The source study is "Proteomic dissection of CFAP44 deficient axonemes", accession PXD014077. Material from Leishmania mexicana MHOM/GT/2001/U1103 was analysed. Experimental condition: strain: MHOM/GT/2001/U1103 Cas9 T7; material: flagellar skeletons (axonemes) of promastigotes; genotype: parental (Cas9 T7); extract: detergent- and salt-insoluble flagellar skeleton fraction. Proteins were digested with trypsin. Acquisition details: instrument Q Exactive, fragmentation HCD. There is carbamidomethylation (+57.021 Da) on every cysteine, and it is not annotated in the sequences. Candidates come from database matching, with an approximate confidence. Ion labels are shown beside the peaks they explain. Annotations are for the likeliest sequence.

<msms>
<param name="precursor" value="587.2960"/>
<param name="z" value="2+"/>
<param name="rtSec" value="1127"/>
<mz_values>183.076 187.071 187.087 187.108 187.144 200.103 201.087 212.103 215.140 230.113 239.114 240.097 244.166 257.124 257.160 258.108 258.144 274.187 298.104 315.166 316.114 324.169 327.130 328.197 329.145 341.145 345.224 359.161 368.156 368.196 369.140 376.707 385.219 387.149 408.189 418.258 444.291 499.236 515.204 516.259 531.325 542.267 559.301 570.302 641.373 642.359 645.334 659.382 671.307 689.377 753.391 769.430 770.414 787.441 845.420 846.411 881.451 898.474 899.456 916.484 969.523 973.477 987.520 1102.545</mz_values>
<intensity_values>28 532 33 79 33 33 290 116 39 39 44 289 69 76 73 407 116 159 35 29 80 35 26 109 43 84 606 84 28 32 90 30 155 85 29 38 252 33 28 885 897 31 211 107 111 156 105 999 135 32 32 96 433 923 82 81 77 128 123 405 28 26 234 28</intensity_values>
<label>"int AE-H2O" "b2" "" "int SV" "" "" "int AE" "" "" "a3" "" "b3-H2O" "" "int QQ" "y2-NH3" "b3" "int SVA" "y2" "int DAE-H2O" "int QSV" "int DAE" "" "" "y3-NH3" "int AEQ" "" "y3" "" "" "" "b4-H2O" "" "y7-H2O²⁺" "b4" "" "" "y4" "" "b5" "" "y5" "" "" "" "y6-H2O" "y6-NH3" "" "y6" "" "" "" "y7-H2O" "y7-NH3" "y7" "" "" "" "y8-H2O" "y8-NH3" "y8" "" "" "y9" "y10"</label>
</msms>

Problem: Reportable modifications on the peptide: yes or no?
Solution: None.

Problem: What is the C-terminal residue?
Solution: R (arginine).

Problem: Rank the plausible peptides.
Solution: ADAEQQSVAVR
Conf.: 0.99

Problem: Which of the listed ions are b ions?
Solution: b2, b3, b4 and b5.

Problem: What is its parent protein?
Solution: Flagellar Member 1 (LMXM_36_2790, E9AT56), residues 589 to 599.

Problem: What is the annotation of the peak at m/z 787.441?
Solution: Ion y7 is the peak at m/z 787.441: the last 7 residues (QQSVAVR), charge 1+.

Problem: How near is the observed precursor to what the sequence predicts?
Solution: m/z (calc) = 587.2966; error = -1.0 ppm.